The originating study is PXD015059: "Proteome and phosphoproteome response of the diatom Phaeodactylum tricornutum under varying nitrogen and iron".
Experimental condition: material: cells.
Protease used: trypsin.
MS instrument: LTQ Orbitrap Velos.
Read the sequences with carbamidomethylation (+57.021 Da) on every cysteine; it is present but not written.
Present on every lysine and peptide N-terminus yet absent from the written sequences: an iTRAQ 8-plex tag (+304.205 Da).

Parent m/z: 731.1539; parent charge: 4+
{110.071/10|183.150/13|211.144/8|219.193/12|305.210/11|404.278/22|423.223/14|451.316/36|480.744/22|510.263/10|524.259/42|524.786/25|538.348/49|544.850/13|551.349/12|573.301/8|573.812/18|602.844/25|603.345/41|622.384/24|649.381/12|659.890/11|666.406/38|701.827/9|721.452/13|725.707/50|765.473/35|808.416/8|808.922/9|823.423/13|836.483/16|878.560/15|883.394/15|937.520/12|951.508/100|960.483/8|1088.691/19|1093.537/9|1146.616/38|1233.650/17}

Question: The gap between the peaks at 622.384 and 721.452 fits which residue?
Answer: Difference 99.068, in line with valine (V) (residue mass 99.068).

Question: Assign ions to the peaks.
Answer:
- 451.316: y1 +K
- 538.348: y2 +S
- 666.406: y3 +Q
- 765.473: y4 +V
- 878.560: y5 +I
- 1088.691: y7 +PI
- 544.850: y7^2
- 937.520: y15^2
- 404.278: b1 +V
- 551.349: b2 +F
- 622.384: b3 +A
- 721.452: b4 +V
- 836.483: b5 +D
- 951.508: b6 +D
- 649.381: y3-17
- 183.150: int. PL-28
- 211.144: int. PL
- 423.223: int. DPPL
- 305.210: whole tag

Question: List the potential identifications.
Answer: VFAVDDPPLDGQGM[Oxidation]APIIVQSK
Match confidence: firm
Could also be: none

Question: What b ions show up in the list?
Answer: b1, b2, b3, b4, b5 and b6.

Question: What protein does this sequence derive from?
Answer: Fucosyltransferase (PTTT1_LOCUS12948, A0A8J9X1Q5), residues 247 to 268.

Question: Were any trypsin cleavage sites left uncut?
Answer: None.